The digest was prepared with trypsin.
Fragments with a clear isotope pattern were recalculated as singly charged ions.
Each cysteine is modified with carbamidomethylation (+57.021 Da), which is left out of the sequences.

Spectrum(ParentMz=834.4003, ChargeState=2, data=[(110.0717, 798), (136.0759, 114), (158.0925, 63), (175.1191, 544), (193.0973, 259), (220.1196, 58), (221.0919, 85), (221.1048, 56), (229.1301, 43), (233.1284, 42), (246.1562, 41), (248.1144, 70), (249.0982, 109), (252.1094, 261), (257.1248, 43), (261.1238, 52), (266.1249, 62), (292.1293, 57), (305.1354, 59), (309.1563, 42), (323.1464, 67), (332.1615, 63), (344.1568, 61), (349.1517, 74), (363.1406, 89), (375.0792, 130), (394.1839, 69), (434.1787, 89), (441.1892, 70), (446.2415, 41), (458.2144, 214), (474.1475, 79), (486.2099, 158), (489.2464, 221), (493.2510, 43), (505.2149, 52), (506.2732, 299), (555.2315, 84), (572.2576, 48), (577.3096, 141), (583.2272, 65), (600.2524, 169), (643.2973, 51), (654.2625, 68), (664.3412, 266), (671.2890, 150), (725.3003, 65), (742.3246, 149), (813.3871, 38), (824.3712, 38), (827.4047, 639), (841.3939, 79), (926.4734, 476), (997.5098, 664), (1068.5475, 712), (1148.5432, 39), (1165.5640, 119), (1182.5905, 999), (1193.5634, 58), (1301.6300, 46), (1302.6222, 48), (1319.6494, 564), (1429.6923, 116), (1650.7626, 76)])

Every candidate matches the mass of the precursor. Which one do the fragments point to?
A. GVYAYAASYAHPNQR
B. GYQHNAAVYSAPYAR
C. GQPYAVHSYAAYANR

Option B.

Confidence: confident, 99%
Marked peaks:
  175.12 y1
  246.16 y2
  506.27 y4
  577.31 y5
  664.34 y6
  827.40 y7
  926.47 y8
  997.51 y9
  1068.55 y10
  1182.59 y11
  1319.65 y12
  221.09 b2
  349.15 b3
  486.21 b4
  600.25 b5
  671.29 b6
  742.32 b7
  841.39 b8
  158.09 y1-17
  229.13 y2-17
  489.25 y4-17
  1165.56 y11-17
  1301.63 y12-18
  1302.62 y12-17
  1429.69 y13-18
  583.23 b5-17
  654.26 b6-17
  725.30 b7-17
  824.37 b8-17
  193.10 a2
  458.21 a4
  572.26 a5
  643.30 a6
  233.13 internal-PY-28
  252.11 internal-HN
  257.12 internal-NAA
  261.12 internal-PY
  266.12 internal-QH
  292.13 internal-YQ
  323.15 internal-HNA
  332.16 internal-APY
  394.18 internal-HNAA
  110.07 imm(H)
  136.08 imm(Y)